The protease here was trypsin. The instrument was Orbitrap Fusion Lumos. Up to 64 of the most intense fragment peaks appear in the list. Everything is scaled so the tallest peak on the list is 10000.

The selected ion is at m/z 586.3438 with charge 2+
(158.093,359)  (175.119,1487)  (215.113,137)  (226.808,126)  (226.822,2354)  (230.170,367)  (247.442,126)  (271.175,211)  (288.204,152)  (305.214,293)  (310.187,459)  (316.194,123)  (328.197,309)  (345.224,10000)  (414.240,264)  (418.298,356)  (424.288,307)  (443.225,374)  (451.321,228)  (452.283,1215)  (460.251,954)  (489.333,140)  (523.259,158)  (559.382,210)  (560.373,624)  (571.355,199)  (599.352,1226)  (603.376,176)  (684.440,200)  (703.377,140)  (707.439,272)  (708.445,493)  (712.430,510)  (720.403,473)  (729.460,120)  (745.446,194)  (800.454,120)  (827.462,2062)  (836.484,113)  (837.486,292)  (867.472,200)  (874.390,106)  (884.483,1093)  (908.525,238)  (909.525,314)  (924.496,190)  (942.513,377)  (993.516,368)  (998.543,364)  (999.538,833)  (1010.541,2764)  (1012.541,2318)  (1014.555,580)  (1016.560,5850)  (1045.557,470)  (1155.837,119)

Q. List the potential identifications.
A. [TMTpro]-FFIN[Deamidated]GIR
P(correct): 99%

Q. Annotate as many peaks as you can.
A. {"175.12": "y1 +R", "288.20": "y2 +I", "345.22": "y3 +G", "460.25": "y4 +N[Deamidated]", "720.40": "y6 +FI", "452.28": "b1 +[TMTpro]-F", "599.35": "b2 +F", "712.43": "b3 +I", "827.46": "b4 +N[Deamidated]", "884.48": "b5 +G", "158.09": "y1-NH3", "271.18": "y2-NH3", "328.20": "y3-NH3", "443.23": "y4-NH3", "703.38": "y6-NH3", "424.29": "a1", "571.36": "a2", "684.44": "a3", "305.21": "intact tag"}

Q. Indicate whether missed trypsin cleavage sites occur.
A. None.

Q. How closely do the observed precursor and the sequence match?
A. The calculated value is m/z 586.3434, and the resulting error is +0.7 ppm.

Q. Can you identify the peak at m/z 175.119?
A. The peak at m/z 175.119 is y1: the last residue (R), charge 1+.

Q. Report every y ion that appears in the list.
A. y1, y2, y3, y4 and y6.